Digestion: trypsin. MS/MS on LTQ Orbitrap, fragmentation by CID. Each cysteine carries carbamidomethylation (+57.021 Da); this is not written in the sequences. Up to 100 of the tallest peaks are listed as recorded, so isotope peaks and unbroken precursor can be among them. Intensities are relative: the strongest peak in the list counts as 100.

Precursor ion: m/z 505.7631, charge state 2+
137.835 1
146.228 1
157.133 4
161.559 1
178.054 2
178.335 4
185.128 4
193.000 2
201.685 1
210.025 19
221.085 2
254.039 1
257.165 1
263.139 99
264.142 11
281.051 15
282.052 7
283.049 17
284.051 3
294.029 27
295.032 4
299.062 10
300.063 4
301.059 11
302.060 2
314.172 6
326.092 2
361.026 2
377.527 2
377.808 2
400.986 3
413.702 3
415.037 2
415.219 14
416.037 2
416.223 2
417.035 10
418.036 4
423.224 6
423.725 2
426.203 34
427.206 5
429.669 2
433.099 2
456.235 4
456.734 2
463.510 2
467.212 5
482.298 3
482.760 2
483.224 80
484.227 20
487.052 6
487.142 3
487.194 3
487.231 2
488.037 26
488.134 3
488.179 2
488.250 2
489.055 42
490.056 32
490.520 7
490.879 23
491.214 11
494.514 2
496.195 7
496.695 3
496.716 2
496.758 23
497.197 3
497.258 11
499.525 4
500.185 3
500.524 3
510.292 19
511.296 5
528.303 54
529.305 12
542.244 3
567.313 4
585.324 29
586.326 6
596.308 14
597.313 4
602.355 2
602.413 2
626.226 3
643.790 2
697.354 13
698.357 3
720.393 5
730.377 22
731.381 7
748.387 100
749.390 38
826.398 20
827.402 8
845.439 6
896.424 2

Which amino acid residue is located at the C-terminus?
It is phenylalanine (F).

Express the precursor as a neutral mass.
With 1.00728 as the proton mass, (m/z − 1.00728) × 2 = 1009.512 Da.

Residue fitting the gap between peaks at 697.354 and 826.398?
Gap: 129.044 | Match: glutamate (E) | Residue mass: 129.043

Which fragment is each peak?
157.133 a2
185.128 b2
263.139 y2
264.142 y2 isotope
314.172 b3
415.219 b4
416.223 b4 isotope
426.203 y3
427.206 y3 isotope
483.224 y4
484.227 y4 isotope
496.758 precursor-H2O++
497.258 precursor-H2O++ isotope
510.292 b5-H2O
511.296 b5-H2O isotope
528.303 b5
529.305 b5 isotope
567.313 b6-H2O
585.324 b6
586.326 b6 isotope
596.308 y5
597.313 y5 isotope
697.354 y6
698.357 y6 isotope
720.393 a7
730.377 b7-H2O
731.381 b7-H2O isotope
748.387 b7
749.390 b7 isotope
826.398 y7
827.402 y7 isotope
845.439 b8

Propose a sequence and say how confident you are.
AIETLGYPF
How sure: almost certain